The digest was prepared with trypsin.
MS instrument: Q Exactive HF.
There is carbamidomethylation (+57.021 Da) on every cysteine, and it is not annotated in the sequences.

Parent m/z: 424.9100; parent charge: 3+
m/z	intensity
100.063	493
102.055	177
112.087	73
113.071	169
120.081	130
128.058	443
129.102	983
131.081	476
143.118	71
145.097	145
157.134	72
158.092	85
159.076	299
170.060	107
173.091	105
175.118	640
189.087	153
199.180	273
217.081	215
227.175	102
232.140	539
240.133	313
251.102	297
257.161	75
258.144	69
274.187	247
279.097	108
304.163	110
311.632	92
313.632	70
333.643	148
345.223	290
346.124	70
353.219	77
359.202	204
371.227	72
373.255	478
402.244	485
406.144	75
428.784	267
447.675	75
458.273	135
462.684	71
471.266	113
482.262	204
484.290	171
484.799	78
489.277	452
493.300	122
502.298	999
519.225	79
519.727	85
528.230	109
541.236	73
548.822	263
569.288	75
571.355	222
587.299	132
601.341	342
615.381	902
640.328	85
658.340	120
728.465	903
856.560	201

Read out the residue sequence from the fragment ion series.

Charge 3+ and m/z 424.9100 put the neutral mass of the precursor at 1271.708 Da.

The y-ion series, read from the C-terminus, with a start of 19.018 (water plus a proton):
y1 175.118: +156.100 = R
y2 274.187: +99.069 = V
y3 373.255: +99.068 = V
y4 502.298: +129.043 = E
y5 615.381: +113.083 = L/I
y6 728.465: +113.084 = L/I
y7 856.560: +128.095 = K
The whole peptide (MH+) lies 416.16 above the last y ion, matching a gap of unknown composition

b series, N-terminal end first, starting from the mass of a proton (1.007):
b2 159.076: +158.069 = tentatively A + S, or G + T, order unknown
b? 658.340: +499.264 = a gap of unknown composition

b 159.076 plus y 856.560 differs from the neutral mass plus two protons by 258.09 = maybe E + E

What the steps support is <158.069><258.09>KLLEVVR; they leave the rest open. Read L as L or I.

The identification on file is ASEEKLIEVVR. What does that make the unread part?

158.069: AS, 158.069 by calculation
258.09: EE, 258.085 by calculation
Total: 1271.709 Da calculated, 1271.708 Da from the precursor.

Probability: 99%
Interpreted peaks: y1 at 175.118, y2 at 274.187, y3 at 373.255, y4 at 502.298, y5 at 615.381, y6 at 728.465, y7 at 856.560, y7^2+ at 428.784, y8^2+ at 493.300, y10^2+ at 601.341, b2 at 159.076, b6 at 658.340, y1-NH3 at 158.092, y2-NH3 at 257.161, y4-H2O at 484.290, y9-H2O^2+ at 548.822, b5-NH3 at 528.230, b6-H2O at 640.328, a2 at 131.081, int SE-CO at 189.087, int LI-CO at 199.180, int SE at 217.081, int LI at 227.175, int EK-H2O at 240.133, int EK at 258.144, int SEE at 346.124, int EKL-H2O at 353.219, int EKL at 371.227, immonium E at 102.055, immonium R-NH3 at 112.087